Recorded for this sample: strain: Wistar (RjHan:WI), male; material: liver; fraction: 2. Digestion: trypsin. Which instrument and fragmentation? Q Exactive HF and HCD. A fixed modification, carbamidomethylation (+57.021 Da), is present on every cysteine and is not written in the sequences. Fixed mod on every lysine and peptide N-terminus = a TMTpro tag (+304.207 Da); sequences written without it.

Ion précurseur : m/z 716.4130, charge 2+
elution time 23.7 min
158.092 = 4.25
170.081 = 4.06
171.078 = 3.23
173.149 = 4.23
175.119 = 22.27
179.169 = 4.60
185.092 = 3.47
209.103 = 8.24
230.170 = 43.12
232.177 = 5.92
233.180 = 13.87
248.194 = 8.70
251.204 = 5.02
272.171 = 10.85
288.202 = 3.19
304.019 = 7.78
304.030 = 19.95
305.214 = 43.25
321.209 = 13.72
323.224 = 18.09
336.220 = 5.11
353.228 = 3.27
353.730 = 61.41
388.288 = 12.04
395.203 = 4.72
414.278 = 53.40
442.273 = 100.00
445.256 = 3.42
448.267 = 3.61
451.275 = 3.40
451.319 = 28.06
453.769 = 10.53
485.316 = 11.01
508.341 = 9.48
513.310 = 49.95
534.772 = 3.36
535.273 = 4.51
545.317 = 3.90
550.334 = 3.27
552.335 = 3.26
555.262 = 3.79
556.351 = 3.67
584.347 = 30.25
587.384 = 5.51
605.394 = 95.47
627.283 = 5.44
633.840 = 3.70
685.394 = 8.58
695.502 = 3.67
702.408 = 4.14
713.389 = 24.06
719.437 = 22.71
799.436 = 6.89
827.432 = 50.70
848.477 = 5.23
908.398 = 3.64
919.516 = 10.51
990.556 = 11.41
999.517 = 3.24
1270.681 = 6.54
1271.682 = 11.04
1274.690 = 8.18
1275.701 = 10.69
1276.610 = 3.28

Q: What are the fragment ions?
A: cleaved tag 305.214, a1 414.278, b1 442.273, y1 451.319, a2 485.316, y2 508.341, b2 513.310, a3 556.351, b3 584.347, y3-H2O 587.384, y3 605.394, a4 685.394, y4-NH3 702.408, b4 713.389, y4 719.437, a5 799.436, b5 827.432, y5 848.477, y6 919.516, y7 990.556

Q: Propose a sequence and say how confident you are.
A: HAAENPGK, very high, 99%

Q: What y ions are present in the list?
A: y1, y2, y3, y4, y5, y6 and y7.

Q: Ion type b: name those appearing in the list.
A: b1, b2, b3, b4 and b5.

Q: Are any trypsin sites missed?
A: No.